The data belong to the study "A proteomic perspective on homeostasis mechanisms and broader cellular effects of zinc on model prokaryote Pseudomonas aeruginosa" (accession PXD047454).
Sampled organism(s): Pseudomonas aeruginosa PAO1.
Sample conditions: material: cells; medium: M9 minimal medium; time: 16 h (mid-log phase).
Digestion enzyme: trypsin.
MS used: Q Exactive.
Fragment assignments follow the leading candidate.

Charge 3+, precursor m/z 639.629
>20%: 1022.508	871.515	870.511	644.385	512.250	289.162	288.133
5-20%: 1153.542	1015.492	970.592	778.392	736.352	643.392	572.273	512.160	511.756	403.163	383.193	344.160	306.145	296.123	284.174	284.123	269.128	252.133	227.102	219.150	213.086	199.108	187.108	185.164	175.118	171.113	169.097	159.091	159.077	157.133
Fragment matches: y1 = 175.118, b3 = 288.133, b4 = 403.163, y8²⁺ = 511.756, y6 = 778.392, y8 = 1022.508, y9 = 1153.542
Peptide: VGMDPTYMPFEMTNKR
Estimated confidence: 90%
Calculated mass: 1915.8631 Da; Bond coverage: 6 of 15; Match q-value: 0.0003; Protein: Probable binding protein component of ABC transporter (PA5076, Q9HUA7); Protein positions: 38-53; Species: Pseudomonas aeruginosa